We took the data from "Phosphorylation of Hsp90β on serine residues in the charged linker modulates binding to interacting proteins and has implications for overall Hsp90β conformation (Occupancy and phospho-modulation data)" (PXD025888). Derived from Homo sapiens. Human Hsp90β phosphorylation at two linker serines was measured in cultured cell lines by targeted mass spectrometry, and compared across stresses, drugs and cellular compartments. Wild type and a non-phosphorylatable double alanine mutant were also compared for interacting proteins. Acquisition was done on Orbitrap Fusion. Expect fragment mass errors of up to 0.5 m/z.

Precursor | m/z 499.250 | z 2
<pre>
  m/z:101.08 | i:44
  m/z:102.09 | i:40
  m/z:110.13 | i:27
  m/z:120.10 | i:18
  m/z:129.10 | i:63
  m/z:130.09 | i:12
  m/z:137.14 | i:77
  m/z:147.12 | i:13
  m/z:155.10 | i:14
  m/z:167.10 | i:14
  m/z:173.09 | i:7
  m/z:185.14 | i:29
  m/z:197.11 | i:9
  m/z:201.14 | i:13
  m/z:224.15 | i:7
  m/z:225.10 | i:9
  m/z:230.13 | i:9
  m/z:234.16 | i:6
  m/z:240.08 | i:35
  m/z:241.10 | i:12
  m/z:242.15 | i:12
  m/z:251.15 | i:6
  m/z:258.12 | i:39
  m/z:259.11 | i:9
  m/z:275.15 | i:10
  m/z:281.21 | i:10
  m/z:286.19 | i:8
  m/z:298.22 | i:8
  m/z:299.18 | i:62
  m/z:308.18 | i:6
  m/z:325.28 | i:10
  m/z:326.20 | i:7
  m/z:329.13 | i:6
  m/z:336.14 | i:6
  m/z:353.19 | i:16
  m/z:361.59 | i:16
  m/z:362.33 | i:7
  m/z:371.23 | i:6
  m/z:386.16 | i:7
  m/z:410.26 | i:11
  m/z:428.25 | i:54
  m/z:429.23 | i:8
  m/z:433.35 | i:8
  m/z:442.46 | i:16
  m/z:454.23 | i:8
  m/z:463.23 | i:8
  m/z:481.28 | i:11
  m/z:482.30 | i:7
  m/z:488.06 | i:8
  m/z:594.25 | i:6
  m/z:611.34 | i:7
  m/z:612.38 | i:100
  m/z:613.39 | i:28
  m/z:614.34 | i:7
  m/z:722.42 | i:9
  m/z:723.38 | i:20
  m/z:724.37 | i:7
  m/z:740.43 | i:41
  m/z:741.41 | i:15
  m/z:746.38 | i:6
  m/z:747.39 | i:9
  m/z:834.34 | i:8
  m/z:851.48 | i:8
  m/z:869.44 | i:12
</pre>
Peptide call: GAEQLAEGGR[+10.0083]
P(correct): 99%
Not ruled out: none
Intensity explained: 59%
Protein match: RNA cytosine C(5)-methyltransferase NSUN2 (NSUN2, Q08J23)
Location: 306-315
Neutral mass: 996.485 Da
Marked peaks: y1 at 185.14; y2 at 242.15; y3 at 299.18; y4 at 428.25; y6 at 612.38; y7 at 740.43; y8 at 869.44; b2 at 129.10; b3 at 258.12; b4 at 386.16; y1-H2O at 167.10; y2-H2O at 224.15; y2-NH3 at 225.10; y3-H2O at 281.21; y4-H2O at 410.26; y6-H2O at 594.25; y7-H2O at 722.42; y7-NH3 at 723.38; y8-H2O at 851.48; b3-H2O at 240.08; a2 at 101.08; a3 at 230.13; b5-H2O or y5-H2O at 481.28; y4 M+1 at 429.23; y6 M+1 at 613.39; y7-NH3 M+1 at 724.37; y7 M+1 at 741.41